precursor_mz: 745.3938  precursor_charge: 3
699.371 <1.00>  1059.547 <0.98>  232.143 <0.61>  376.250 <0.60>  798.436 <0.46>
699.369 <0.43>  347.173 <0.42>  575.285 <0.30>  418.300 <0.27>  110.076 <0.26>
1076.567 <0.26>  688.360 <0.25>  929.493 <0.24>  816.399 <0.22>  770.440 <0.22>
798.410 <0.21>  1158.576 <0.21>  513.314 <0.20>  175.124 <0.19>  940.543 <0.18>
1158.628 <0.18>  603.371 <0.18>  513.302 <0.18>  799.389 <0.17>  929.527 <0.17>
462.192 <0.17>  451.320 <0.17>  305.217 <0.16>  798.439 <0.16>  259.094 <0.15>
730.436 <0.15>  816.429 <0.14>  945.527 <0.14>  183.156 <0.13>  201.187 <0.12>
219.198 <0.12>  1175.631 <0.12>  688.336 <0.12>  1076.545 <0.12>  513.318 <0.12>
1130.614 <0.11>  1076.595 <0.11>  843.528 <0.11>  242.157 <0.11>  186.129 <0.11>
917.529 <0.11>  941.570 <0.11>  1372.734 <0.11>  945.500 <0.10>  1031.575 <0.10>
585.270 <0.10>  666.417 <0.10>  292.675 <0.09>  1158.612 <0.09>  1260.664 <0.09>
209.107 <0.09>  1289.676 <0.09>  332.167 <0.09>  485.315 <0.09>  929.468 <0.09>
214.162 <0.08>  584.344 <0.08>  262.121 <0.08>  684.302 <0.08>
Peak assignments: 232.143 (y2 +GR); 347.173 (y3 +D); 462.192 (y4 +D); 575.285 (y5 +L); 688.360 (y6 +I); 816.429 (y7 +Q); 929.493 (y8 +L); 1076.567 (y9 +F); 1175.631 (y10 +V); 1289.676 (y11 +N); 376.250 (b1 +(+304.21)-A); 513.314 (b2 +H); 584.344 (b3 +A); 292.675 (b3 2+); 699.371 (b4 +D); 798.439 (b5 +V); 945.500 (b6 +F); 1059.547 (b7 +N); 1158.628 (b8 +V); 798.410 (y7-H2O); 799.389 (y7-NH3); 1158.612 (y10-NH3); 485.315 (a2); 770.440 (a5)
Leading candidate: (+304.21)-AHADVFNVFLQILDDGR [99%]
Mods: an iTRAQ 8-plex tag on the N-terminus | Theoretical neutral mass: 2233.1798 Da | Precursor mass error: -9.1 ppm | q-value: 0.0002

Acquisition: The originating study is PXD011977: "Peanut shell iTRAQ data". Sample from Arachis hypogaea. Sample conditions: run type: fraction series; material: shell; extract: high-pH reversed-phase peptide fraction; itraq channels: mixed treatment conditions. Enzyme: trypsin. MS/MS acquired on TripleTOF 5600.